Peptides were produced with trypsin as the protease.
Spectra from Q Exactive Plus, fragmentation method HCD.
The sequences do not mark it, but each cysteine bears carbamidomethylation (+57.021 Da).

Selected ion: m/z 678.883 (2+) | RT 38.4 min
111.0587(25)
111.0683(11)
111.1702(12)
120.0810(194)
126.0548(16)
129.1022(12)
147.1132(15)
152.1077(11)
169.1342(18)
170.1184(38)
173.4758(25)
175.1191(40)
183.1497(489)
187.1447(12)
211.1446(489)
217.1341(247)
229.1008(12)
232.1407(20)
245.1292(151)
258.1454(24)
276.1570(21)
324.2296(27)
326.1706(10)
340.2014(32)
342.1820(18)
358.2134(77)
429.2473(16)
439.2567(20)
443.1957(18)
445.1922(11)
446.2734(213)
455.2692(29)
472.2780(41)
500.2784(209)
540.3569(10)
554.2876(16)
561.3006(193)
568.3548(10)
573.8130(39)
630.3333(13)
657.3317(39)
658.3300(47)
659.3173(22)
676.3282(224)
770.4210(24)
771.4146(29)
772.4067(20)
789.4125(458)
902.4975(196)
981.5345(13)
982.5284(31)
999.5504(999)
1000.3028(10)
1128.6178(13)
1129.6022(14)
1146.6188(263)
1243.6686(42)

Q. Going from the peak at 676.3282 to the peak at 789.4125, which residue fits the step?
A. For a gap of 113.0843, the match is leucine or isoleucine (L/I), with residue mass 113.0841.

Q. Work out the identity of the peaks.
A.
- 175.1191: y1 +R
- 232.1407: y2 +G
- 446.2734: y3 +K(hib)
- 561.3006: y4 +D
- 676.3282: y5 +D
- 789.4125: y6 +I
- 902.4975: y7 +I
- 999.5504: y8 +P
- 500.2784: y8++
- 1146.6188: y9 +F
- 573.8130: y9++
- 1243.6686: y10 +P
- 211.1446: b2 +LP
- 358.2134: b3 +F
- 455.2692: b4 +P
- 568.3548: b5 +I
- 429.2473: y3-NH3
- 981.5345: y8-H2O
- 982.5284: y8-NH3
- 1128.6178: y9-H2O
- 1129.6022: y9-NH3
- 340.2014: b3-H2O
- 183.1497: a2
- 540.3569: a5
- 217.1341: int. PF-CO
- 245.1292: int. PF
- 324.2296: int. PII
- 342.1820: int. PFP
- 439.2567: int. PIID
- 445.1922: int. DDK(hib)
- 554.2876: int. PIIDD
- 120.0810: imm(F)

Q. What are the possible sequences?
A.
- LPFPIIDDK(hib)GR	high

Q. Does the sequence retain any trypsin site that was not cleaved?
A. Zero.